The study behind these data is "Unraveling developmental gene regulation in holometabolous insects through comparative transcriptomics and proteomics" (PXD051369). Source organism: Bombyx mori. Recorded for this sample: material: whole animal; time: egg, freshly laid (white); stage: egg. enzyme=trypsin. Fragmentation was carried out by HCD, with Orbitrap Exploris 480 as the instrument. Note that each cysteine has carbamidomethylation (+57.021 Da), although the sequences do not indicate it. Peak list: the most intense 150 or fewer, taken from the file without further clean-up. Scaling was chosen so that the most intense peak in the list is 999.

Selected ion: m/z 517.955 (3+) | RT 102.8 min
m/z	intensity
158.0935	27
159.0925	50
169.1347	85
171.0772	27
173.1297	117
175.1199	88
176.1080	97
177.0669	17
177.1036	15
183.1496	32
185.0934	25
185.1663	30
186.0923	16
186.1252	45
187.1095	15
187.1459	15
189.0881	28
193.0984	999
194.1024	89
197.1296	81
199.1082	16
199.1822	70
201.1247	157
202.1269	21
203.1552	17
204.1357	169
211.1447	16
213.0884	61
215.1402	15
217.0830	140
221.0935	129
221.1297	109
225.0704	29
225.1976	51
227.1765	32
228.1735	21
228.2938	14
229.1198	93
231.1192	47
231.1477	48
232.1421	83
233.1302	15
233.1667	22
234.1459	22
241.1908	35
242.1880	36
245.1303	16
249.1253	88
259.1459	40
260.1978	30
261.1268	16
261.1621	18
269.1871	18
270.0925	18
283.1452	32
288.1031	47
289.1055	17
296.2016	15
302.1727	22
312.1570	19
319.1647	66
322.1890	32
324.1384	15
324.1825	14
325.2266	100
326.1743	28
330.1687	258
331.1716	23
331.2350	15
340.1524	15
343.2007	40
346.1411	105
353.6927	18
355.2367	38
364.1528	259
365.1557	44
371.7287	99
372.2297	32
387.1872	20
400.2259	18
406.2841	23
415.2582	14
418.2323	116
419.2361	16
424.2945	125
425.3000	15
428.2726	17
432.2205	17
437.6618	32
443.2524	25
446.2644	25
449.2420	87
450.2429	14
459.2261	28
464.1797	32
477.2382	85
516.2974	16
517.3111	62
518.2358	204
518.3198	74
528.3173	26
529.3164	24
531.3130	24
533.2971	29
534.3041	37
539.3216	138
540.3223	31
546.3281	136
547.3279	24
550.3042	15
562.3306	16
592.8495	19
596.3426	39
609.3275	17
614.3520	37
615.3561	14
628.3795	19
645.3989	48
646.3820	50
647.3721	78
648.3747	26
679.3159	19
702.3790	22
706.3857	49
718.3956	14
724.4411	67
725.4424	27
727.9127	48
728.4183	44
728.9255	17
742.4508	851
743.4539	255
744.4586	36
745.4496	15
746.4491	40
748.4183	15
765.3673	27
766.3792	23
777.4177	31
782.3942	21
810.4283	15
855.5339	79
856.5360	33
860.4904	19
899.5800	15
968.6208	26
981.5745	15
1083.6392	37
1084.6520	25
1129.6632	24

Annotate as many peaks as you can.
193.0984 a(2), 742.4508 y(7), 364.1528 int FTD, 330.1687 int TDL, 743.4539 y(7) isotope, 204.1357 y(2), 201.1247 int DL-CO, 217.0830 int TD, 539.3216 int PVKVD, 546.3281 y(5), 221.0935 b(2), 424.2945 int PVKV, 418.2323 y(4), 221.1297 int FT-CO, 346.1411 int FTD-H2O, 325.2266 int PVK, 371.7287 y(7)++, 229.1198 int DL, 194.1024 a(2) isotope, 249.1253 int FT, 169.1347 int PV-CO, 477.2382 int FTDL, 197.1296 int PV, 855.5339 y(8), 199.1822 int LI-CO, 724.4411 y(7)-H2O, 319.1647 y(3), 645.3989 y(6), 186.1252 y(2)-H2O, 365.1557 int FTD isotope, 343.2007 int KVD, 596.3426 int PVKVDG, 1083.6392 y(10), 744.4586 y(7) 2nd isotope, 856.5360 y(8) isotope, 227.1765 int LI, 183.1496 int IP-CO, 372.2297 y(7)++ isotope, 540.3223 int PVKVD isotope, 189.0881 int TD-CO, 725.4424 y(7)-H2O isotope, 968.6208 y(9), 528.3173 y(5)-H2O, 1084.6520 y(10) isotope, 443.2524 int TDLI, 547.3279 y(5) isotope, 331.1716 int TDL isotope, 228.1735 int VK, 202.1269 int DL-CO isotope, 312.1570 int TDL-H2O, 592.8495 y(11)++, 679.3159 b(6)-H2O, 400.2259 y(4)-H2O, 428.2726 y(8)++, 419.2361 y(4) isotope, 211.1447 int IP, 187.1095 y(2)-NH3, 425.3000 int PVKV isotope

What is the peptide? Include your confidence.
GYFTDLIPVKVDGK
Conf.: 0.99

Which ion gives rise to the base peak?
Peak m/z 193.0984 -> a(2): the first 2 residues (GY), charge 1+, minus CO.

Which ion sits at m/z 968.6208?
m/z 968.6208, ion y(9), the last 9 residues (LIPVKVDGK), charge 1+.

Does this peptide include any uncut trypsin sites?
1 missed: after K10.